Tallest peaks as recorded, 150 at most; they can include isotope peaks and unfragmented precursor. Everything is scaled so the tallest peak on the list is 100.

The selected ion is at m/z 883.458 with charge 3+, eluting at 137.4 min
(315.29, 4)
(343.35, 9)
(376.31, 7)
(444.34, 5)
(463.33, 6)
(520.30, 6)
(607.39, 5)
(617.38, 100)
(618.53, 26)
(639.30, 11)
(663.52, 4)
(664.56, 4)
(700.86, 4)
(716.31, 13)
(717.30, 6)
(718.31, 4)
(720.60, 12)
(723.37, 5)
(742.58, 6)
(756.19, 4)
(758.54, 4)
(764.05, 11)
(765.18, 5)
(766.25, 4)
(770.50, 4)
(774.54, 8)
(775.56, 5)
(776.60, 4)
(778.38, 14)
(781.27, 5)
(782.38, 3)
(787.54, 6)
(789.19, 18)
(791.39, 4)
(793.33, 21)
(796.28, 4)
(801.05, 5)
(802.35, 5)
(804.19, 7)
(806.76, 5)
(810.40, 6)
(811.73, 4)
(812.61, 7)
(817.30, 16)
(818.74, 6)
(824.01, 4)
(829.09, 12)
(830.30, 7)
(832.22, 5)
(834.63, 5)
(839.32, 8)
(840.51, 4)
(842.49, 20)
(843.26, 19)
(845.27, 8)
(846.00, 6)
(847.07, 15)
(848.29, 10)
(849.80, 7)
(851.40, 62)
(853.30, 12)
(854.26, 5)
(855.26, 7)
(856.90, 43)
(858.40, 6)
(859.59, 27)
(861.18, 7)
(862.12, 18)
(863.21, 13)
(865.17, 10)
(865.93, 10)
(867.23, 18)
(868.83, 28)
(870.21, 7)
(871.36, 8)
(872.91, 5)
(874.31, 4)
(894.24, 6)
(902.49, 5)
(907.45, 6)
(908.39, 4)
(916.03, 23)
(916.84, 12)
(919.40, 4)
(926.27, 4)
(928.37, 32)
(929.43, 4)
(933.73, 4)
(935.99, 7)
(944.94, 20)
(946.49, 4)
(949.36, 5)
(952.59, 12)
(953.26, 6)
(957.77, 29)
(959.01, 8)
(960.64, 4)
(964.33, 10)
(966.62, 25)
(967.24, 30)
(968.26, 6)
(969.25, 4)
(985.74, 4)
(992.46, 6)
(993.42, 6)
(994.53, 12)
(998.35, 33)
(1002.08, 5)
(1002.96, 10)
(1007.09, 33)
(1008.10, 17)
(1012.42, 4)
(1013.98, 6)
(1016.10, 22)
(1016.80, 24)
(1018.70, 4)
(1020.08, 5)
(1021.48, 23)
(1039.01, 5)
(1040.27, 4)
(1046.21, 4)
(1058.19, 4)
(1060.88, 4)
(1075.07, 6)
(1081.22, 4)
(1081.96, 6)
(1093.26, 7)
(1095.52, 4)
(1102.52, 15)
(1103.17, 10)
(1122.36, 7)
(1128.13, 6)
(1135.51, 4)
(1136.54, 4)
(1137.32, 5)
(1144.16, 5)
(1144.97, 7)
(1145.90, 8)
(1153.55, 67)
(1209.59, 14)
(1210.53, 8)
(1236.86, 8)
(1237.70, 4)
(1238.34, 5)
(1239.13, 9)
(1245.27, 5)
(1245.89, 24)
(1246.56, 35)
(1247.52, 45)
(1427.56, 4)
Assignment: [TMT6plex]-ITYGETGGNSPVQEFTVPGSK[TMT6plex] and a sodium ion in place of a proton (+21.982 Da), position not fixed by the fragments
Chance of being right: 0.90
Alternative assignments: none close
Species: Homo sapiens
Observed mass: 2647.352 Da
Ion assignments: 617.38: y4 | 1153.55: y20^2 | 928.37: y16^2 | 967.24: b16^2 | 618.53: y4 isotope | 1016.80: b17^2 | 1021.48: y18^2 | 793.33: b5 | 817.30: y6 | 1209.59: b10 | 716.31: y5 | 720.60: y11^2 | 764.05: y12^2 | 1103.17: y19^2 | 964.33: y7 | 343.35: b1 | 1210.53: b10 isotope | 376.31: y1 | 463.33: y2 | 520.30: y3 | 717.30: y5 isotope | 444.34: b2 | 607.39: b3 | 315.29: a1

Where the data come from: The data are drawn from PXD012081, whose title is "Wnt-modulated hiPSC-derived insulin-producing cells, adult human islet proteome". The sample analysed here came from Homo sapiens. Conditions of this sample: run type: fraction series; material: hiPSC-derived pancreatic endocrine cells and adult pancreatic islets (mixed in TMT pool); extract: basic pH reversed-phase peptide fraction. Digestion was done with trypsin. Mass spectrometer: Orbitrap Fusion. Fragmentation method: CID. Fragment tolerance: 0.5 m/z.